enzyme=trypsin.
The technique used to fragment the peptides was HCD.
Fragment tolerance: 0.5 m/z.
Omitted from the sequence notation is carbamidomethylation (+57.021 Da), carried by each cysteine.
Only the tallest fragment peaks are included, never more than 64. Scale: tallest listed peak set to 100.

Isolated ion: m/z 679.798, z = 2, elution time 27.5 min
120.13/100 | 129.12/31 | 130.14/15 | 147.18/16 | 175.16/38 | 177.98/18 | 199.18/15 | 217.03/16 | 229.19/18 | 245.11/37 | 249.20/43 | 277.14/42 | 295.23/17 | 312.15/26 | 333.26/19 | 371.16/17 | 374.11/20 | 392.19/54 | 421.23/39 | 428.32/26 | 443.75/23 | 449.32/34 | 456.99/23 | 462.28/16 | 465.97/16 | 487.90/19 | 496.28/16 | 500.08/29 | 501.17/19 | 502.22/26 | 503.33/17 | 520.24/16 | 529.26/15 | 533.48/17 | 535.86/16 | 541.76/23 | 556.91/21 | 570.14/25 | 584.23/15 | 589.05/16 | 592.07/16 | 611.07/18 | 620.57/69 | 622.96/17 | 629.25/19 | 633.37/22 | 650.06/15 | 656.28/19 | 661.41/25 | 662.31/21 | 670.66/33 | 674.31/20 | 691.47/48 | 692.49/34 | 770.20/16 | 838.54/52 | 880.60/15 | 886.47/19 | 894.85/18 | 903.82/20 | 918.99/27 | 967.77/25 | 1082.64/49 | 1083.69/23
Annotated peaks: 175.16 is y1 +R | 312.15 is y2 +H | 449.32 is y3 +H | 620.57 is y5 +GN | 691.47 is y6 +A | 838.54 is y7 +F | 967.77 is y8 +E | 1082.64 is y9 +D | 277.14 is b2 +FE | 392.19 is b3 +D | 295.23 is y2-NH3 | 374.11 is b3-H2O | 249.20 is a2 | 670.66 is p-H2O++ | 1083.69 is y9 M+1
Proposed sequence: FEDEFAGNHHR
Certainty: 99%
Molecular formula: C59H79N19O19 | Calculated monoisotopic mass: 1357.5800 Da | Protein's organism: Deinococcus radiodurans | Neutral mass: 1357.581 Da | Stretches of unproven order: F1-E2, G7-N8